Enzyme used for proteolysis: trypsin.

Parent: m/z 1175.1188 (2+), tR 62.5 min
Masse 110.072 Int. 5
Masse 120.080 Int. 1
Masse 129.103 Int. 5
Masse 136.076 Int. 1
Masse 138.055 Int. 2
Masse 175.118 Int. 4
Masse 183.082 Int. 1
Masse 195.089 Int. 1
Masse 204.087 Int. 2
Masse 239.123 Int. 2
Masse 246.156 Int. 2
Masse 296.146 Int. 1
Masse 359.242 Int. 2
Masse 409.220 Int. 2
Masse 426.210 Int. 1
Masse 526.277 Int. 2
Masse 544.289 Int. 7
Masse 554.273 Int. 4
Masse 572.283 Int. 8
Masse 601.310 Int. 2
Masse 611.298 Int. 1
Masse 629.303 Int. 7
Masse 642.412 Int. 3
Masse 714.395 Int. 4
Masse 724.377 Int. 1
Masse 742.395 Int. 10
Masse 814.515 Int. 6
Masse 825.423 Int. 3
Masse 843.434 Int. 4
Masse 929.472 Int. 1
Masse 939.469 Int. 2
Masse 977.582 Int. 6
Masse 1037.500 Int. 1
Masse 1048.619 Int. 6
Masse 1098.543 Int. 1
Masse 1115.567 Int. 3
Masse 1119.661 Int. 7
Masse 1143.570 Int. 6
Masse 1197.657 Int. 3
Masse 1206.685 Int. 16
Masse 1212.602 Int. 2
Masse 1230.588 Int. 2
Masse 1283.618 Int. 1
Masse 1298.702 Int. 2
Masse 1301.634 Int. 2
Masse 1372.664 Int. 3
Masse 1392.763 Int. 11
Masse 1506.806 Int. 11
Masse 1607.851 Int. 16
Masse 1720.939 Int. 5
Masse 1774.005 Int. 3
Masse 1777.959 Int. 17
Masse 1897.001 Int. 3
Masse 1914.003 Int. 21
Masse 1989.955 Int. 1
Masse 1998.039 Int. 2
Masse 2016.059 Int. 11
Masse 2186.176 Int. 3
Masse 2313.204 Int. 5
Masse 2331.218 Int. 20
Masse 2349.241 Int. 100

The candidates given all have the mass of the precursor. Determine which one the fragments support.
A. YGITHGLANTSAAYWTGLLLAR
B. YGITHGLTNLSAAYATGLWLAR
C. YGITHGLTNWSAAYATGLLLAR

C, sequence YGITHGLTNWSAAYATGLLLAR. Totals of matched b and y ions: 13 for A, 14 for B and 24 for C.

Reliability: 99%
What each peak is:
- 175.12: y1
- 246.16: y2
- 359.24: y3
- 814.52: y8
- 977.58: y9
- 1048.62: y10
- 1119.66: y11
- 1206.69: y12
- 1392.76: y13
- 1506.81: y14
- 1607.85: y15
- 1720.94: y16
- 1777.96: y17
- 2016.06: y19
- 2186.18: y21
- 572.28: b5
- 629.30: b6
- 742.40: b7
- 843.43: b8
- 1143.57: b10
- 1230.59: b11
- 1301.63: b12
- 1372.66: b13
- 939.47: b18++
- 1897.00: y18-H2O
- 1998.04: y19-H2O
- 554.27: b5-H2O
- 611.30: b6-H2O
- 724.38: b7-H2O
- 825.42: b8-H2O
- 1283.62: b12-H2O
- 544.29: a5
- 601.31: a6
- 714.40: a7
- 1115.57: a10
- 2349.24: p
- 195.09: internal HG
- 409.22: internal GITH
- 110.07: imm(H)
- 136.08: imm(Y)